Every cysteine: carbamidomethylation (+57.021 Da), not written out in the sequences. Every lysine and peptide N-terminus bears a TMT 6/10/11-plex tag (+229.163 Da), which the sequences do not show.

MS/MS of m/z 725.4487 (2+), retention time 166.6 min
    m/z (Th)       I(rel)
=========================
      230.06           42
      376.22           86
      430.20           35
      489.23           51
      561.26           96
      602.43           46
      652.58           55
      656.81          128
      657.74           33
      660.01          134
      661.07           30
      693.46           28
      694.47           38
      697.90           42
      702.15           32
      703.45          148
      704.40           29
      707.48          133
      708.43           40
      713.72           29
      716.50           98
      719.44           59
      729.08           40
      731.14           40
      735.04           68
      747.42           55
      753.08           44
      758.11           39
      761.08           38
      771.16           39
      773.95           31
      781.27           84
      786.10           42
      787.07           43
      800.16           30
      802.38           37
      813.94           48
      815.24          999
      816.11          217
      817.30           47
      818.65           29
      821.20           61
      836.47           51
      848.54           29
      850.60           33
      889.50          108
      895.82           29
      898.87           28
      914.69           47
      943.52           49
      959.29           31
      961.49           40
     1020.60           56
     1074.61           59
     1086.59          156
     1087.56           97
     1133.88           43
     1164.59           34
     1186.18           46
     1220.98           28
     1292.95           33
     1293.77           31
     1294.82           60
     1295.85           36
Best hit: SLMWTLLK (confidence 99%)
Theoretical neutral mass: 1448.8831 Da | Mass error: -0.2 ppm | Intensity explained: 22% | Protein match: Oxysterol-binding protein-related protein 5 (OSBPL5, Q9H0X9) | Organism: Homo sapiens | Neutral mass: 1448.883 Da | Order not fixed by the main ion series: S1-L2
Ions assigned: y4 = 703.45, y5 = 889.50, prec-H2O++ = 716.50, b3 = 561.26, y1 = 376.22, b7 = 1074.61, y6 = 1020.60, b4 = 747.42, y2 = 489.23, b6-H2O = 943.52, y3 = 602.43, b6 = 961.49, b2 = 430.20, y4 iso1 = 704.40, b5 = 848.54

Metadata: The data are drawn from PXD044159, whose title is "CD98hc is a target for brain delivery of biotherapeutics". The sample was obtained from Homo sapiens. Protease for the digest: trypsin. How were the spectra acquired? On Orbitrap Fusion, using CID. MS2 resolution: low (0.5 m/z tolerance).